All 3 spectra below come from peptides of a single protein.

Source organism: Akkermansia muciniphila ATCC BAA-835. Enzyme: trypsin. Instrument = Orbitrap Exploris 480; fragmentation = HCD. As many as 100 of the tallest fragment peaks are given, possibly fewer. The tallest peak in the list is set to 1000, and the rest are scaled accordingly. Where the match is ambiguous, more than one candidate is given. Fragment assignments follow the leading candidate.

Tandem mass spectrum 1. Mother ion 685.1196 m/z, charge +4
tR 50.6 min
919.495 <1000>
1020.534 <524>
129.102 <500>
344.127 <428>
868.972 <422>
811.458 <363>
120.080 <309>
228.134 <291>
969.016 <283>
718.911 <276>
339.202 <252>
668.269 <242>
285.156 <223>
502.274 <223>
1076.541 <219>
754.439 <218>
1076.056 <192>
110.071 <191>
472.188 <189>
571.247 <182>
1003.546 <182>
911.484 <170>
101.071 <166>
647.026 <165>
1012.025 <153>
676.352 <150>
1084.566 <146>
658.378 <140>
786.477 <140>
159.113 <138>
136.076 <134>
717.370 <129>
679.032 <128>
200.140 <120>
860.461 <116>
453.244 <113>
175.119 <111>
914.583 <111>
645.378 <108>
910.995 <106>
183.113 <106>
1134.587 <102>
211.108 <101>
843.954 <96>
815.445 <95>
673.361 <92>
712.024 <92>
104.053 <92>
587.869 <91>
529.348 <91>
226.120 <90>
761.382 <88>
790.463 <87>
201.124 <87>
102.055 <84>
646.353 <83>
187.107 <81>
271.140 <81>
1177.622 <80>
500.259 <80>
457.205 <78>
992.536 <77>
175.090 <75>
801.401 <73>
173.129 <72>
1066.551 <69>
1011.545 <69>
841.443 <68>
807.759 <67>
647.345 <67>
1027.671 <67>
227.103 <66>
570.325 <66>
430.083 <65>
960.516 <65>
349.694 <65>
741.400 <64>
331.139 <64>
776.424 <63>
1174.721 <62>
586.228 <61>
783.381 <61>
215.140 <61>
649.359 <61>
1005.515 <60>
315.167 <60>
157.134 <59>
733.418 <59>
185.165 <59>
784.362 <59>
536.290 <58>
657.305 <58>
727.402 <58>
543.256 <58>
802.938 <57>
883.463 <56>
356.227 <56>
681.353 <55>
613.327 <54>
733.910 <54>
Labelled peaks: {"101.071": "Q immonium", "102.055": "E immonium", "120.080": "F immonium", "159.113": "VS-CO internal", "173.129": "VT-CO internal", "175.119": "y1", "183.113": "VT-H2O internal", "187.107": "VS internal", "200.140": "a2", "201.124": "VT internal", "211.108": "b2-NH3", "228.134": "b2", "271.140": "NGV internal", "285.156": "b3", "315.167": "SVQ internal", "453.244": "b5-H2O", "529.348": "y5", "570.325": "b6", "587.869": "y10^2+", "613.327": "y16^3+", "645.378": "y11^2+", "646.353": "y17^3+", "658.378": "y6", "681.353": "b7-NH3", "718.911": "y12^2+", "754.439": "y13^2+", "783.381": "b8-H2O", "784.362": "b8-NH3", "786.477": "y7", "801.401": "b8", "802.938": "y14-NH3^2+", "811.458": "y14^2+", "860.461": "y15-NH3^2+", "868.972": "y15^2+", "910.995": "y16-NH3^2+", "914.583": "y8", "919.495": "y16^2+", "960.516": "y17-NH3^2+", "969.016": "y17^2+", "1011.545": "y18-H2O^2+", "1012.025": "y18-NH3^2+", "1020.534": "y18^2+", "1027.671": "y9", "1076.056": "y19-NH3^2+", "1084.566": "y19^2+", "1174.721": "y10", "1177.622": "y21^2+"}
Best candidate: LNGVSVQCVTDNAFDFLKKEAALVR (0.90)

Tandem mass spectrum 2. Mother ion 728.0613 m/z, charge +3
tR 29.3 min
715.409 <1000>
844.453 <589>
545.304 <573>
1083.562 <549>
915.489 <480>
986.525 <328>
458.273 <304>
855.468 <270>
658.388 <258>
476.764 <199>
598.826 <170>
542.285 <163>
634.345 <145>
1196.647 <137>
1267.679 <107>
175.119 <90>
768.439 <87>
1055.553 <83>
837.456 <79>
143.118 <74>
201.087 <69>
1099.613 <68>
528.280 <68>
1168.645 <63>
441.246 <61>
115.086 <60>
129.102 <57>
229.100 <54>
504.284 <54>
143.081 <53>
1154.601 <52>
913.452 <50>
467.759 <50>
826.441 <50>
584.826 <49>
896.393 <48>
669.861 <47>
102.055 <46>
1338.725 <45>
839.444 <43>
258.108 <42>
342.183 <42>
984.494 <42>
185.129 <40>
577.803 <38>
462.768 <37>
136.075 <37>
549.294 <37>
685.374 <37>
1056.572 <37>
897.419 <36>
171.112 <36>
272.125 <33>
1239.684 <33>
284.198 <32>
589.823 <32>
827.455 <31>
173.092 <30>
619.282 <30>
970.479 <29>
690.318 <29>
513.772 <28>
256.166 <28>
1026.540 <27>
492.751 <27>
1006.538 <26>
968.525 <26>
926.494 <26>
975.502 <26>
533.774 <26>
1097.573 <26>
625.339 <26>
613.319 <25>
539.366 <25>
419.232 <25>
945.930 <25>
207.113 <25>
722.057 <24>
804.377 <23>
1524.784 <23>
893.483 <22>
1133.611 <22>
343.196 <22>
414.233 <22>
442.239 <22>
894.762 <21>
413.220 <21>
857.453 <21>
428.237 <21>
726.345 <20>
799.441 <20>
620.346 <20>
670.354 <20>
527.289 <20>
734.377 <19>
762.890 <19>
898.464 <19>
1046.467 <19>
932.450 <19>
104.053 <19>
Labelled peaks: {"102.055": "E immonium", "104.053": "M immonium", "115.086": "AA-CO internal", "143.081": "AA internal", "143.118": "a2", "171.112": "b2", "173.092": "AE-CO internal", "175.119": "y1", "185.129": "LA internal", "201.087": "AE internal", "229.100": "PM internal", "256.166": "LAA internal", "258.108": "AEG internal", "272.125": "AAE internal", "284.198": "b3", "342.183": "PML internal", "413.220": "PMLA internal", "419.232": "b8-H2O^2+", "428.237": "b8^2+", "441.246": "y4-NH3", "458.273": "y4", "467.759": "b9-H2O^2+", "476.764": "b9^2+", "527.289": "y5-H2O", "528.280": "y5-NH3", "533.774": "b10-NH3^2+", "539.366": "b5", "542.285": "b10^2+", "545.304": "y5", "589.823": "b11-H2O^2+", "598.826": "b11^2+", "625.339": "b12-H2O^2+", "634.345": "b12^2+", "658.388": "y6", "669.861": "b13^2+", "715.409": "y7", "722.057": "precursor-H2O^3+", "762.890": "b15^2+", "768.439": "b7", "826.441": "y8-H2O", "837.456": "b8-H2O", "844.453": "y8", "855.468": "b8", "898.464": "y9-NH3", "915.489": "y9", "968.525": "y10-H2O", "986.525": "y10", "1006.538": "y19^2+", "1083.562": "b10", "1099.613": "y11", "1168.645": "a11", "1196.647": "b11", "1239.684": "a12", "1267.679": "b12", "1338.725": "b13", "1524.784": "b15"}
Best candidate: GIIVRNDSPMLAAEGISPSVR (0.99)

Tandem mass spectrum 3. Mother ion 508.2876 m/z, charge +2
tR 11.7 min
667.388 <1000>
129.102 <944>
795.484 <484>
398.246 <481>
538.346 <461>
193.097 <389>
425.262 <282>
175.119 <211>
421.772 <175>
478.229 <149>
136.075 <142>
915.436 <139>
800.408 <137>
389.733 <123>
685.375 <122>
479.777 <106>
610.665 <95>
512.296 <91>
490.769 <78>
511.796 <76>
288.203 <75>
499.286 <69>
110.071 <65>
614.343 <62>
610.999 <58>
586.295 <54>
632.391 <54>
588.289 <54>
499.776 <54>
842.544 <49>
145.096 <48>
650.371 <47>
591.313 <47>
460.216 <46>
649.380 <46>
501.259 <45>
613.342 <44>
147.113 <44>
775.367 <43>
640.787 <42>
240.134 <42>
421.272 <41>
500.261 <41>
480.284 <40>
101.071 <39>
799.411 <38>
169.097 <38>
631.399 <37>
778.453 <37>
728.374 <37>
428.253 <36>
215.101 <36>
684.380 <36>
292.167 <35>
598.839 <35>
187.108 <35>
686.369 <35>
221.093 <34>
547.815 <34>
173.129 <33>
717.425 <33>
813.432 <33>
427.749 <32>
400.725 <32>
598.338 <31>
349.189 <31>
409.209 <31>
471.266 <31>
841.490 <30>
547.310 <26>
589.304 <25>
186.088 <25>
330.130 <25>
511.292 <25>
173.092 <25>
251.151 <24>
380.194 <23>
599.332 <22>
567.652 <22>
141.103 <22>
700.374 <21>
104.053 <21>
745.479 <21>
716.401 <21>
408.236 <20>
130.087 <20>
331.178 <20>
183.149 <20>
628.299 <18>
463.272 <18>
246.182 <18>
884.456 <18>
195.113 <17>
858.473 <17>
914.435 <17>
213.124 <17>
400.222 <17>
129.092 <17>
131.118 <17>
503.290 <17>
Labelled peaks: {"110.071": "H immonium", "136.075": "Y immonium", "175.119": "y1", "193.097": "a2", "221.093": "b2", "251.151": "IH internal", "288.203": "y2", "292.167": "YK internal", "331.178": "b3-H2O", "349.189": "b3", "380.194": "EIH internal", "389.733": "y6-NH3^2+", "398.246": "y6^2+", "408.236": "y3-NH3", "425.262": "y3", "460.216": "b4-H2O", "471.266": "y7-NH3^2+", "478.229": "b4", "479.777": "y7^2+", "499.286": "precursor-H2O^2+", "499.776": "precursor-NH3^2+", "538.346": "y4", "591.313": "b5", "649.380": "y5-H2O", "667.388": "y5", "700.374": "a6", "728.374": "b6", "778.453": "y6-NH3", "795.484": "y6"}
Best candidate: GYKEIHLR (0.99)

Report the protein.
Putative SAM-dependent methyltransferase (Amuc_1821, B2UN28).

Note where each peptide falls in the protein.
GIIVRNDSPMLAAEGISPSVR (146-166), LNGVSVQCVTDNAFDFLKKEAALVR (258-282), GYKEIHLR (312-319).

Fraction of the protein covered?
54 of 394 residues (14%).